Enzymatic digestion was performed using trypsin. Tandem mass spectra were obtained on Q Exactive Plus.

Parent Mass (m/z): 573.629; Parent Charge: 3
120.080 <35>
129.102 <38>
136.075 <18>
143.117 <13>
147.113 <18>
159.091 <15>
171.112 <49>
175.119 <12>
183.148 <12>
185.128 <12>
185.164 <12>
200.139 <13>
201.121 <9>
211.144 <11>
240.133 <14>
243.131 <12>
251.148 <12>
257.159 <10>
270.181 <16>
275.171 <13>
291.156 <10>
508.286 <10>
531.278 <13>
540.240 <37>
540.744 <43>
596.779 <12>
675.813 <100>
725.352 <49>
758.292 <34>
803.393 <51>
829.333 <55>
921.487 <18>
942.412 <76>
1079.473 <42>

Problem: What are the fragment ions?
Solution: imm. Y = 136.075 | a2 = 143.117 | b2 = 171.112 | y1 = 175.119 | internal LA = 185.128 | internal VT = 201.121 | internal LH = 251.148 | b3 = 270.181 | y8(2+) = 540.240 | y8(2+) M+1 = 540.744 | y9(2+) = 596.779 | y11(2+) = 675.813 | y12(2+) = 725.352 | y5 = 758.292 | y14(2+) = 803.393 | y6 = 829.333 | y7 = 942.412 | y8 = 1079.473

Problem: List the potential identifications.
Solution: LGVVTGLHLAEMC[Carbamidomethyl]YR 99%

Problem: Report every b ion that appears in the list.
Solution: b2 and b3.

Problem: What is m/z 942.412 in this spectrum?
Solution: That's y7 at m/z 942.412, in other words the last 7 residues (LAEMCYR), charge 1+.